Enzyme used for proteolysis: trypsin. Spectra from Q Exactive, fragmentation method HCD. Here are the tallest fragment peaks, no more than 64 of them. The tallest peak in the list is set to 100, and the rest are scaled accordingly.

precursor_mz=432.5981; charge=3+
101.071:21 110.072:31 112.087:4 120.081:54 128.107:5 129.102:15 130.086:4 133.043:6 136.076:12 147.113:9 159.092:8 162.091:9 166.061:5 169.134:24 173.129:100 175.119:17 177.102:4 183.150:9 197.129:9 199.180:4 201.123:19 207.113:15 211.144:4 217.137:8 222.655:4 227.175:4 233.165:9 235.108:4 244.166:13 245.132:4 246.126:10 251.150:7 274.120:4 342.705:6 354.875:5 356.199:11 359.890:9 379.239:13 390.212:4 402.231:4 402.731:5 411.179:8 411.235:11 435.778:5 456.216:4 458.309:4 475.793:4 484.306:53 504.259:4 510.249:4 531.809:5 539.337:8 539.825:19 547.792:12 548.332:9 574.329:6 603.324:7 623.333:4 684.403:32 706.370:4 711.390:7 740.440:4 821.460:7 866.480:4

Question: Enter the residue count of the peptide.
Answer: Residue count: 11.

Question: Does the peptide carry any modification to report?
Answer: None to report.

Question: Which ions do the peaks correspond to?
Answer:
mz,ion
175.119,y1
222.655,y3²⁺
379.239,y6²⁺
435.778,y7²⁺
484.306,y8²⁺
548.332,y9²⁺
201.123,b2
740.440,y6-NH3
475.793,y8-NH3²⁺
539.337,y9-H2O²⁺
539.825,y9-NH3²⁺
173.129,a2
101.071,imm Q
112.087,imm R-NH3

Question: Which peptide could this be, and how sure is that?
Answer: SLQPIALELRR
Assignment confidence: near certain, 99%

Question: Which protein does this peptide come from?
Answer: Uncharacterized protein (NEMVEDRAFT_v1g222695, A7T5R5), residues 373 to 383.

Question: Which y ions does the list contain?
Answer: y1, y3, y6, y7, y8 and y9.

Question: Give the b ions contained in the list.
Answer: b2.

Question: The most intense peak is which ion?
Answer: m/z 173.129 corresponds to a2, i.e. the first 2 residues (SL), charge 1+, minus CO.